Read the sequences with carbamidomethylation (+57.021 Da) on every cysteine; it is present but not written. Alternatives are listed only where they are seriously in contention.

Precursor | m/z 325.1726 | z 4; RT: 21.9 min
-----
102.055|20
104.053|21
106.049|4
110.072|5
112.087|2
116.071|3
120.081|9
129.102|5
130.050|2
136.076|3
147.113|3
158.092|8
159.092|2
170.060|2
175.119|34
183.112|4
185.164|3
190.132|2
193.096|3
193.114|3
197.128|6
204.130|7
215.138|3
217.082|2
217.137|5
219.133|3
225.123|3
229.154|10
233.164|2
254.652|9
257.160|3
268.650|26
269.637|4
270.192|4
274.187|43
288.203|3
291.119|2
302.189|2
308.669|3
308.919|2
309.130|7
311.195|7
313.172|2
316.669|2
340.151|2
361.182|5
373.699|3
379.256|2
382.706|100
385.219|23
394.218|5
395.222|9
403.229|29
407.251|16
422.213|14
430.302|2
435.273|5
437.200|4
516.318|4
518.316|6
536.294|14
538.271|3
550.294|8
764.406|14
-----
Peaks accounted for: {"175.119": "y1 +R", "274.187": "y2 +V", "403.229": "y3 +E", "270.192": "b2 +RL", "407.251": "b3 +H", "204.130": "b3++", "536.294": "b4 +E", "268.650": "b4++", "764.406": "b6 +LD", "382.706": "b6++", "158.092": "y1-NH3", "257.160": "y2-NH3", "385.219": "y3-H2O", "193.114": "y3-H2O++", "373.699": "b6-H2O++", "379.256": "a3", "102.055": "imm E", "104.053": "imm M", "110.072": "imm H", "112.087": "imm R-NH3"}
Peptide call: RLHELDMEVR
ID confidence: secure, 99%
Mass error: +0.3 ppm | Bonds covered: 7 of 9 | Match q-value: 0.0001 | Protein's organism: Psylliodes chrysocephalus | Measured neutral mass: 1296.661 Da | Order not shown by the fragments: R1-L2, L5-D6

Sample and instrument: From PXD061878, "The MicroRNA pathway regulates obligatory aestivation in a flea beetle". The sample is from Psylliodes chrysocephalus. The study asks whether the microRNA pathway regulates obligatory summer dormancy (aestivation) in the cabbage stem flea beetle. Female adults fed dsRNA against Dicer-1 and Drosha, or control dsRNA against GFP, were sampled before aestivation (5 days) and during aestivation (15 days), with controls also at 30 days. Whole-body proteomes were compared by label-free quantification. Enzyme used for proteolysis: trypsin. How were the spectra acquired? On Q Exactive, using HCD.